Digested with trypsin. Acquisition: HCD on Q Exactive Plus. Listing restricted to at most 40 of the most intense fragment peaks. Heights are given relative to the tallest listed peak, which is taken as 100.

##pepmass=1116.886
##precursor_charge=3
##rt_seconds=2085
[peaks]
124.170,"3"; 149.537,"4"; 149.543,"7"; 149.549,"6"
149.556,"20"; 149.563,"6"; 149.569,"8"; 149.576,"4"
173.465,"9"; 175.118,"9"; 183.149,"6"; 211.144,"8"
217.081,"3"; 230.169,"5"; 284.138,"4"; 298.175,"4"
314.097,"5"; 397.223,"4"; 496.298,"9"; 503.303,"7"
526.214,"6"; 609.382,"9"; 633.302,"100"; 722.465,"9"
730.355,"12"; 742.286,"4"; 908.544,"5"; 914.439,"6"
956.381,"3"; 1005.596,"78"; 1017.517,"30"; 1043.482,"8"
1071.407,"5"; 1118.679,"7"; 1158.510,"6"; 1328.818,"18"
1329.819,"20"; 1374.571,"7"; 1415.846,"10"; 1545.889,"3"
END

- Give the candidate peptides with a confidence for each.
  [+229.1629]-SSGGDPPSEDSEVDDTESPLIPWLIHLAR
Assignment confidence: 99%

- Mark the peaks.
  y1 +R (175.118) | y4 +HLA (496.298) | y5 +I (609.382) | y6 +L (722.465) | y7 +W (908.544) | y8 +P (1005.596) | y8²⁺ (503.303) | y9 +I (1118.679) | y11 +PL (1328.818) | y12 +S (1415.846) | b5 (633.302) | b6 +P (730.355) | b8 +PS (914.439) | b9 +E (1043.482) | b10 +D (1158.510) | b12 +SE (1374.571) | int PL-CO (183.149) | int PL (211.144) | int SE (217.081) | int PW (284.138) | int SPL (298.175) | int IPW (397.223) | int PPSED (526.214) | intact tag (230.169) | y11 isotope (1329.819)

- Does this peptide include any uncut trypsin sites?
  No missed sites.

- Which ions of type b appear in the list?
  b5, b6, b8, b9, b10 and b12.

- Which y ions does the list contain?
  y1, y4, y5, y6, y7, y8, y9, y11 and y12.